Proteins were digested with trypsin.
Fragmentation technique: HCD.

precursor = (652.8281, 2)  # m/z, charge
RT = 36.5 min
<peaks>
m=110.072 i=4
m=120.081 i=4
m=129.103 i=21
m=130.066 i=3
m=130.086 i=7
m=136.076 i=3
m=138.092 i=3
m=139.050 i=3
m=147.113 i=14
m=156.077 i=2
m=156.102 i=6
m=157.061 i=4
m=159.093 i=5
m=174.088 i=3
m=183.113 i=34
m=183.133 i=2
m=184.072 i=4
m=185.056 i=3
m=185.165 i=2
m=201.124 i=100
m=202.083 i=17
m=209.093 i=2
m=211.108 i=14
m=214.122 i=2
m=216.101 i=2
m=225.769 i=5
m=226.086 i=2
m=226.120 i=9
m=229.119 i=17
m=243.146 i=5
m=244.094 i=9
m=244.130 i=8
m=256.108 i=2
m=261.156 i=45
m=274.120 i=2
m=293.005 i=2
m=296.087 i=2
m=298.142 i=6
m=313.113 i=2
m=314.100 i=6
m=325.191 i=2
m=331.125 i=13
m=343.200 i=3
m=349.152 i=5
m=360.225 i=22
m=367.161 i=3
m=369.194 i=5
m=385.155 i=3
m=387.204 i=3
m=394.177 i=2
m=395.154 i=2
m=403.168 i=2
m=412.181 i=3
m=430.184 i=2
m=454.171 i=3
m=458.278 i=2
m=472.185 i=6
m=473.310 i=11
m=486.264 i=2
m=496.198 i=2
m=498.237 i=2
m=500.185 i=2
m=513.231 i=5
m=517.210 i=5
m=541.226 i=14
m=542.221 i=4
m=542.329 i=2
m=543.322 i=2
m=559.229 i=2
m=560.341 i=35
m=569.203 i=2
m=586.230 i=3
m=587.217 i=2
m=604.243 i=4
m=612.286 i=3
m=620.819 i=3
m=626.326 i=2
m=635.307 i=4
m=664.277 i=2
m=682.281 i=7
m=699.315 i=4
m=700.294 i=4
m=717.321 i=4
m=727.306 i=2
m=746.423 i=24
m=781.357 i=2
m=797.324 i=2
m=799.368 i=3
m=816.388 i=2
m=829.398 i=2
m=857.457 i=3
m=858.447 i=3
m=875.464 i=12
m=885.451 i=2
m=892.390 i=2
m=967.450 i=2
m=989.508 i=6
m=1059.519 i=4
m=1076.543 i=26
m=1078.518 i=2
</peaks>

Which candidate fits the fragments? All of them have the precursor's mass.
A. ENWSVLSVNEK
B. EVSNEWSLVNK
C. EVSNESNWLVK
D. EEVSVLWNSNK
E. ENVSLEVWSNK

B. Matched b and y ions by option: 4 for A, 10 for B, 7 for C, 2 for D and 4 for E.

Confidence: high, 99%
Peaks accounted for:
147.113: y1
261.156: y2
360.225: y3
473.310: y4
560.341: y5
746.423: y6
875.464: y7
989.508: y8
1076.543: y9
229.119: b2
129.103: y1-H2O
130.086: y1-NH3
243.146: y2-H2O
244.130: y2-NH3
343.200: y3-NH3
542.329: y5-H2O
857.457: y7-H2O
1059.519: y9-NH3
211.108: b2-H2O
298.142: b3-H2O
412.181: b4-H2O
541.226: b5-H2O
727.306: b6-H2O
201.124: a2
174.088: internal SN-CO
184.072: internal SN-H2O
202.083: internal SN
216.101: internal NE-CO
244.094: internal NE
256.108: internal WS-H2O
274.120: internal WS
313.113: internal SNE-H2O
331.125: internal SNE
369.194: internal WSL-H2O
387.204: internal WSL
159.093: imm(W)